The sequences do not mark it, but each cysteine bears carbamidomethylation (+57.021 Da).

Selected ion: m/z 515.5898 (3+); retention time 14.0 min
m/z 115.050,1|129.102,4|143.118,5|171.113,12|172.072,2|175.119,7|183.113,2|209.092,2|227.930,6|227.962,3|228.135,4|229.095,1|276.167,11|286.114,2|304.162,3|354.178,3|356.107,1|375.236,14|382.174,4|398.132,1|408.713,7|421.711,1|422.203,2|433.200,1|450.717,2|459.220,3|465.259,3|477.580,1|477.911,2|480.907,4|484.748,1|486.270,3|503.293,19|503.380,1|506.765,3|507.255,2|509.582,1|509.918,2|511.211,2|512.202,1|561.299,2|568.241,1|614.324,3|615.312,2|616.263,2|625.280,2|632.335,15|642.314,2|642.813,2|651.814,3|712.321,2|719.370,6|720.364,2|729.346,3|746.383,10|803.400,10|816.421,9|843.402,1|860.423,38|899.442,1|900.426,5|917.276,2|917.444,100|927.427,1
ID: NKEEDLPSAKEER - 99%
Theoretical neutral mass: 1543.7478 Da
Precursor mass error: -0.2 ppm
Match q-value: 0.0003
Source protein: Endoplasmic reticulum lectin 1 (Erlec1, Q8VEH8)
Location: 291-303
Species: Mus musculus
Annotation:
175.119  y1 +R
304.162  y2 +E
433.200  y3 +E
561.299  y4 +K
632.335  y5 +A
719.370  y6 +S
816.421  y7 +P
408.713  y7++
465.259  y8++ +L
651.814  y11++ +EED
616.263  b5
729.346  b6 +L
614.324  y5-H2O
615.312  y5-NH3
642.813  y11-H2O++
354.178  b3-H2O
712.321  b6-NH3
509.582  precursor-H2O+++
509.918  precursor-NH3+++
642.314  int PSAKEE

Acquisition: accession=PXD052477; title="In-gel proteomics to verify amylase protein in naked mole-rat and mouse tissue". Organisms in this study: Mus musculus and Heterocephalus glaber. Sample conditions: extract: in-gel tryptic digest. Peptides were generated by digestion with trypsin. Fragment spectra were generated by HCD and measured on Orbitrap Exploris 480.